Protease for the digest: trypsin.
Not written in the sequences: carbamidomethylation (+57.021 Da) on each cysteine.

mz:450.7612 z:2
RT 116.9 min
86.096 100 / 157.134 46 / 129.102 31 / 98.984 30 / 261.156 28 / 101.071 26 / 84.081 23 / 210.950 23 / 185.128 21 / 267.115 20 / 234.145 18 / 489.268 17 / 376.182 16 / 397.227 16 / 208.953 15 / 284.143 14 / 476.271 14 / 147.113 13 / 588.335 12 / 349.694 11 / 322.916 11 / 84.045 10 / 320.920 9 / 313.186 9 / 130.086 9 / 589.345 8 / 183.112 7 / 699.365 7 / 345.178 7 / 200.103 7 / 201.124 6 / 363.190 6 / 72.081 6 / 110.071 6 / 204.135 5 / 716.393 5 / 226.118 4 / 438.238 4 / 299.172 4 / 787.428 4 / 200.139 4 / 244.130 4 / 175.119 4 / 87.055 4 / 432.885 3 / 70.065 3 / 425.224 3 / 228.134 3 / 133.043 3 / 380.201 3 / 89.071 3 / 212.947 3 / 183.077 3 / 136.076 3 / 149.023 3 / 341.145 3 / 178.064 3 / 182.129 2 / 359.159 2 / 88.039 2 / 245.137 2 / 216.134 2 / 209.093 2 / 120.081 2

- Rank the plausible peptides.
  LAQVIDNK
Certainty: secure, 99%

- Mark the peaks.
  L/I immonium 86.096
a2 157.134
y1-H2O 129.102
y2 261.156
Q immonium 101.071
K-NH3 immonium 84.081
b2 185.128
y4 489.268
y3 376.182
y1 147.113
y5 588.335
y6-H2O++ 349.694
Q-NH3 immonium 84.045
b3 313.186
y1-NH3 130.086
y6-NH3 699.365
internal AQ 200.103
V immonium 72.081
y6 716.393
internal AQV 299.172
y7 787.428
internal QV-CO 200.139
y2-NH3 244.130
N immonium 87.055
internal QV 228.134
y3-NH3 359.159
D immonium 88.039
y4++ 245.137

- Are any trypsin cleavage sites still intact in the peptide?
  No, none.

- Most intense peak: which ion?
  Assignment for m/z 86.096: L/I immonium, i.e. the immonium ion of leucine or isoleucine.